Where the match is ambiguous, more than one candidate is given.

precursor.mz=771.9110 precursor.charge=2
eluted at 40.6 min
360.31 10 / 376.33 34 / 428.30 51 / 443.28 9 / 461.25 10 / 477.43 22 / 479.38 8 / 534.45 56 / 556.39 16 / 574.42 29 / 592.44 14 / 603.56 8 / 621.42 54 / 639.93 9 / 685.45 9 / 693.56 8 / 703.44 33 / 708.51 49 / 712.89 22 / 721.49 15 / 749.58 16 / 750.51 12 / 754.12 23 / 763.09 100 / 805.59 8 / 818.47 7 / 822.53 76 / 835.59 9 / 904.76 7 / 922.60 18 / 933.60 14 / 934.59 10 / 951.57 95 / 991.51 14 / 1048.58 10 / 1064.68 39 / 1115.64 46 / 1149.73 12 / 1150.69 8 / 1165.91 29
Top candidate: YTLTLENSSGTK[TMT6plex] 99%
Backbone bonds with an ion: 9 of 11
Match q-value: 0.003
Measured neutral mass: 1541.807 Da
Assignments:
376.33,y1
477.43,y2
534.45,y3
621.42,y4
708.51,y5
822.53,y6
951.57,y7
1064.68,y8
639.93,y10²⁺
479.38,b4
592.44,b5
721.49,b6
835.59,b7
922.60,b8
603.56,y4-H2O
805.59,y6-NH3
933.60,y7-H2O
360.31,b3-H2O
461.25,b4-H2O
574.42,b5-H2O
703.44,b6-H2O
818.47,b7-NH3
991.51,b9-H2O
1048.58,b10-H2O
1149.73,b11-H2O
763.09,p-H2O²⁺

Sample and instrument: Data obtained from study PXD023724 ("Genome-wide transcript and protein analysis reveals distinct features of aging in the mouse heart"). The sample material stems from Mus musculus. The sample: strain: Diversity Outbred; material: heart; mixed in run: 10 mice of ages 6, 12 and 18 months, both sexes. The protease used was trypsin. The measurements used Orbitrap Fusion as the mass spectrometer and CID for fragmentation. Fragment m/z values are accurate only to about 0.5.